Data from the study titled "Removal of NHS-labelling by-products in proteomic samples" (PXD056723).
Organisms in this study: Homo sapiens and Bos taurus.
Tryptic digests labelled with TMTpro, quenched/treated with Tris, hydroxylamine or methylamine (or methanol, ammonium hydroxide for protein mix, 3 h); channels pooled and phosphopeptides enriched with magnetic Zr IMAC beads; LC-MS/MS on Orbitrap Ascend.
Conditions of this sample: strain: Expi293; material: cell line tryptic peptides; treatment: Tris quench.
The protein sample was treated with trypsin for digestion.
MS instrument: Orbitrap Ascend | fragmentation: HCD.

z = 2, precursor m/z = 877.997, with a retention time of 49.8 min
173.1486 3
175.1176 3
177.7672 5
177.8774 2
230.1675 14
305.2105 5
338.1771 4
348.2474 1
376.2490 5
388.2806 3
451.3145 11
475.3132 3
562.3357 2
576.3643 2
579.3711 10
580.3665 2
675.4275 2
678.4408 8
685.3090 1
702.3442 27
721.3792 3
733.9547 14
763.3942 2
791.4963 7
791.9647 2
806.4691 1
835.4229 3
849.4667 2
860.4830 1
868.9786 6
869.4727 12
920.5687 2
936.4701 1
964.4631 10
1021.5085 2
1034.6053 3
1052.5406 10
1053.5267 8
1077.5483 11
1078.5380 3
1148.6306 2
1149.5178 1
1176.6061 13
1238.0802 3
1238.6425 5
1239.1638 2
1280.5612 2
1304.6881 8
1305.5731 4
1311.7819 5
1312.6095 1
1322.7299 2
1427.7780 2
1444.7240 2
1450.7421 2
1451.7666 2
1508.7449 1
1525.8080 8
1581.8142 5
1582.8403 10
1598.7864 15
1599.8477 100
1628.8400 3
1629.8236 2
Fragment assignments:
mz,ion
451.3145,y1 +K(tmtpro)
579.3711,y2 +Q
678.4408,y3 +V
920.5687,y5 +EL
1034.6053,y6 +N
733.9547,y7++ +K(tmtpro)
721.3792,b3 +(ac)-MDK(tmtpro)
835.4229,b4 +N
964.4631,b5 +E
1077.5483,b6 +L
1176.6061,b7 +V
936.4701,a5
868.9786,parent-H2O++
869.4727,parent-NH3++
305.2105,cleaved tag
Suggested sequence: (ac)-MDK(tmtpro)NELVQK(tmtpro)
Estimated confidence: firm
Modifications: acetylation on the N-terminus, a TMTpro tag on K3 and a TMTpro tag on K9 | Elemental formula: C64[13C]14H133N15[15N]4O23S | Share of listed intensity explained: 27% | Bond coverage: 7 of 8 | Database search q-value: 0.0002 | Precursor neutral mass: 1753.979 Da | Order not fixed by the main ion series: M1-D2